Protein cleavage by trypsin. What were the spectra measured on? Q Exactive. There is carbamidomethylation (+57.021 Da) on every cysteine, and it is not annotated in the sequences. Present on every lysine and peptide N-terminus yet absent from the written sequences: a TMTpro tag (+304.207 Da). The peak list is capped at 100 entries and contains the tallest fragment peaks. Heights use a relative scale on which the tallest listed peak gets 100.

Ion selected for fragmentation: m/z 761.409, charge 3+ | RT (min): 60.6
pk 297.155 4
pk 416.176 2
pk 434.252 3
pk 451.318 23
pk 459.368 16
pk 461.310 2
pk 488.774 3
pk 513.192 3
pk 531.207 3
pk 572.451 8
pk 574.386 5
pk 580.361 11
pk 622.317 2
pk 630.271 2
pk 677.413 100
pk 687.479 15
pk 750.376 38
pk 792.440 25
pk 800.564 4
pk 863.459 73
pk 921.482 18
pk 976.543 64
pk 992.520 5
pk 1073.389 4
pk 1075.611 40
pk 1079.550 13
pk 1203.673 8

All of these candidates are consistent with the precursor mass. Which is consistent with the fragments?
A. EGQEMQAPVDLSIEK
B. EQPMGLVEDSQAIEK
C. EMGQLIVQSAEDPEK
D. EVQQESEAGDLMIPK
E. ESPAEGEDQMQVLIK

(C)

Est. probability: 99%
Assignments: internal QSAE 416.18, b1 434.25, y1 451.32, y2 580.36, b3 622.32, y3 677.41, b4 750.38, y4 792.44, b5 863.46, y5 921.48, b6 976.54, y6 992.52, b7 1075.61, y7 1079.55, b8 1203.67